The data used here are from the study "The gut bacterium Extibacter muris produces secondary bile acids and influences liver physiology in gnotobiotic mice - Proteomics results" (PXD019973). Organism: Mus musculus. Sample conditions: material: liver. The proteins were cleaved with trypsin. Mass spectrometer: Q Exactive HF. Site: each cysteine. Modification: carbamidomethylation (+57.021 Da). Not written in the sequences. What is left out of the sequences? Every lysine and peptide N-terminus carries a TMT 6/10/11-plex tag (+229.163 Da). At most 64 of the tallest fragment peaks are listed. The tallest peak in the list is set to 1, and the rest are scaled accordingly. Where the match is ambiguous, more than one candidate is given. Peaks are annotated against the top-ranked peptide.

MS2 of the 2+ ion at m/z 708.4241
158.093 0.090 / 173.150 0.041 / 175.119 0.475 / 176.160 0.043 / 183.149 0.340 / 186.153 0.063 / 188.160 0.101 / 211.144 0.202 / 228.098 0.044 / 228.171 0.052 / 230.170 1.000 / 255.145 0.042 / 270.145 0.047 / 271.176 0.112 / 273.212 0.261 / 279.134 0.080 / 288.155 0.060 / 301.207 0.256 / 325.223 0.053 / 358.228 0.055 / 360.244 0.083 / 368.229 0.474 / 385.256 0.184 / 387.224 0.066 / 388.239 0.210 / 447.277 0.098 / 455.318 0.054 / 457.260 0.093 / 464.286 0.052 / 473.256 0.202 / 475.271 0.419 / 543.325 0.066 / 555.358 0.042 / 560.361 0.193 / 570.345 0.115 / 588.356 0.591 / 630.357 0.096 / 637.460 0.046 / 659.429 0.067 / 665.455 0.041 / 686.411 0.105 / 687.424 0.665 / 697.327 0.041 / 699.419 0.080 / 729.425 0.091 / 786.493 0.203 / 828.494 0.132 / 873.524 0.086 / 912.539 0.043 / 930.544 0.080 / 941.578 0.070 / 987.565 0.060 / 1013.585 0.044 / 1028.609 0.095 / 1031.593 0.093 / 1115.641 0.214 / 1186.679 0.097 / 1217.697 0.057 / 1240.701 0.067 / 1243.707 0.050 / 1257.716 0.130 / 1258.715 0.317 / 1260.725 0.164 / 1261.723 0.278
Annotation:
175.119: y1
385.256: y3
543.325: y5
630.357: y6
729.425: y7
828.494: y8
941.578: y9
1028.609: y10
1115.641: y11
301.207: b1
388.239: b2
475.271: b3
588.356: b4
687.424: b5
786.493: b6
873.524: b7
930.544: b8
1031.593: b9
158.093: y1-NH3
271.176: y2-NH3
368.229: y3-NH3
457.260: b3-H2O
570.345: b4-H2O
912.539: b8-H2O
1013.585: b9-H2O
273.212: a1
360.244: a2
447.277: a3
560.361: a4
659.429: a5
699.419: parent-H2O 2+
183.149: int PI-CO
211.144: int PI
270.145: int SSI-H2O
288.155: int SSI
387.224: int SSIV
230.170: cleaved tag
Putative peptide: ASSIVVSGTPIR [almost certain]
Chemical formula: C59[13C]4H111N16[15N]O19 | Theoretical neutral mass: 1414.8347 Da | Explained intensity: 76% | Cleavages seen: 10 of 11 | From protein: Fumarylacetoacetase (Fah, P35505) | Position in protein: 163-174 | Protein's organism: Mus musculus